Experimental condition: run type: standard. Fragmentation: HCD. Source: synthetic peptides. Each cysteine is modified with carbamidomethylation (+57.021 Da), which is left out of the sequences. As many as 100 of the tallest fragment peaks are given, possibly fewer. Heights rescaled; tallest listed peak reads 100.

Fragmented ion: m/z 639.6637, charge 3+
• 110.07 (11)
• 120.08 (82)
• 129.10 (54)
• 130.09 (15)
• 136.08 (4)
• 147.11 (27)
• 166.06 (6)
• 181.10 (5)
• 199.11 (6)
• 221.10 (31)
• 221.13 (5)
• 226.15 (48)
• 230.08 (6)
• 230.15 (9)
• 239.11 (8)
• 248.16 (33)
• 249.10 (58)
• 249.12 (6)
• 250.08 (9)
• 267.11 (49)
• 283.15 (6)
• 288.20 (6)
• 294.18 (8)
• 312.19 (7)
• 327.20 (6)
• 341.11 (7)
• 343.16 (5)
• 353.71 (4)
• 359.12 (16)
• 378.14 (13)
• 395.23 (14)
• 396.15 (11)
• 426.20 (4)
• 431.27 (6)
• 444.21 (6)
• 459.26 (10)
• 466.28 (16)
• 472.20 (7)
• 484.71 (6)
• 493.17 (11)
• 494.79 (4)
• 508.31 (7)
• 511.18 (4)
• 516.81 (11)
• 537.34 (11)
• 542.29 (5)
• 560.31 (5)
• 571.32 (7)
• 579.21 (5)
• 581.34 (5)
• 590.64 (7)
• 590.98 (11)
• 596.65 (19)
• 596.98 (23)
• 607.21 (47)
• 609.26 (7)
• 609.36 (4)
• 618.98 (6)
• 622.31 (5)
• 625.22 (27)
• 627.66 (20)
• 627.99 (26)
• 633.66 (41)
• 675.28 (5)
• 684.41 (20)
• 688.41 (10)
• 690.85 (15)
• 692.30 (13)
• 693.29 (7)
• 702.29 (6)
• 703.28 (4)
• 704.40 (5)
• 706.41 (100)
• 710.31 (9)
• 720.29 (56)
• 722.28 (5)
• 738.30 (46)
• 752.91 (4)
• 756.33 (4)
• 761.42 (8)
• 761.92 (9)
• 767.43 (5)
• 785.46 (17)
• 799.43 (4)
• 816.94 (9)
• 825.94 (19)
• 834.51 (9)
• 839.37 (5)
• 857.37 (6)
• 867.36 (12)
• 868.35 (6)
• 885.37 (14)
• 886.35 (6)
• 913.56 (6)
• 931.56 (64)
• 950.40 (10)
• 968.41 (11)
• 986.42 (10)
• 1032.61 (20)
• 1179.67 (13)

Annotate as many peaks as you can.
147.11 y1, 248.16 y2, 395.23 y3, 508.31 y4, 609.36 y5, 706.41 y6, 353.71 y6++, 834.51 y7, 931.56 y8, 466.28 y8++, 1032.61 y9, 516.81 y9++, 1179.67 y10, 761.42 y13++, 825.94 y14++, 596.65 y15+++, 267.11 b2, 396.15 b3, 511.18 b4, 625.22 b5, 738.30 b6, 885.37 b7, 986.42 b8, 129.10 y1-H2O, 130.09 y1-NH3, 230.15 y2-H2O, 688.41 y6-H2O, 913.56 y8-H2O, 581.34 y10-H2O++, 752.91 y13-NH3++, 816.94 y14-H2O++, 249.10 b2-H2O, 378.14 b3-H2O, 493.17 b4-H2O, 607.21 b5-H2O, 720.29 b6-H2O, 867.36 b7-H2O, 868.35 b7-NH3, 968.41 b8-H2O, 484.71 b8-H2O++, 239.11 a2, 710.31 a6, 633.66 prec-H2O+++, 181.10 internal TP-H2O, 199.11 internal TP, 221.13 internal FT-CO, 226.15 internal PK, 230.08 internal DN, 249.12 internal FT, 294.18 internal PTL-H2O, 312.19 internal PTL, 327.20 internal TPK, 341.11 internal EDN-H2O, 343.16 internal DNI, 359.12 internal EDN, 459.26 internal IFTP, 472.20 internal EDNI, 537.34 internal PKPTL, 560.31 internal PTLFT, 684.41 internal PKPTLF, 110.07 H immonium, 120.08 F immonium, 596.98 y15+++ M+1, 761.92 y13++ M+1

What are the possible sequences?
EHEDNIFTPKPTLFTK
Confidence: secure, 99%
Other contenders: nothing close